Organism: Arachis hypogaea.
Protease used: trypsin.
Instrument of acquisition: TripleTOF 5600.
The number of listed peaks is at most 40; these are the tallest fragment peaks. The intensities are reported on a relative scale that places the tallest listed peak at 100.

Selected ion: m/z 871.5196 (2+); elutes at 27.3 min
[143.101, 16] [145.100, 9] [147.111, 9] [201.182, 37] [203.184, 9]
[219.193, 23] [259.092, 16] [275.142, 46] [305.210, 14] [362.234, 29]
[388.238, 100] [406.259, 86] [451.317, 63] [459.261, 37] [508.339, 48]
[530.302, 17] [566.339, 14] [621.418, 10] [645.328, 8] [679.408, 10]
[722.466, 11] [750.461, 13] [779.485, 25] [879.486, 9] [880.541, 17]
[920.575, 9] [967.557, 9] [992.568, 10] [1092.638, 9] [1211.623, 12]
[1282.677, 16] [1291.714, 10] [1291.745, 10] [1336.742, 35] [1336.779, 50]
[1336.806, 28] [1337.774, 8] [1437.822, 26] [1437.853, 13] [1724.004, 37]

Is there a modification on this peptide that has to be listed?
Yes (an iTRAQ 8-plex tag on the N-terminus and an iTRAQ 8-plex tag on K11).

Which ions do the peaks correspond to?
451.317 is y(1) +K(itraq8), 566.339 is y(2) +D, 750.461 is y(4) +AL, 920.575 is y(6) +GL, 1092.638 is y(8) +TA, 1336.779 is y(10) +PF, 406.259 is b(1) +(itraq8)-T, 879.486 is b(6), 992.568 is b(7) +L, 1291.714 is b(10) +ALD, 305.210 is whole tag, 1337.774 is y(10) iso1

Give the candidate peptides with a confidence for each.
(itraq8)-TPFTAGLALDK(itraq8) (99%)

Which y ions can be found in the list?
y1, y2, y4, y6, y8 and y10.

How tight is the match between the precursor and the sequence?
By calculation the m/z is 871.5190, which means an error of +0.6 ppm.

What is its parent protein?
Dihydrolipoyl dehydrogenase (Ahy_B01g055422, A0A445AW73), residues 317 to 327 (other genes whose proteins hold it: 1).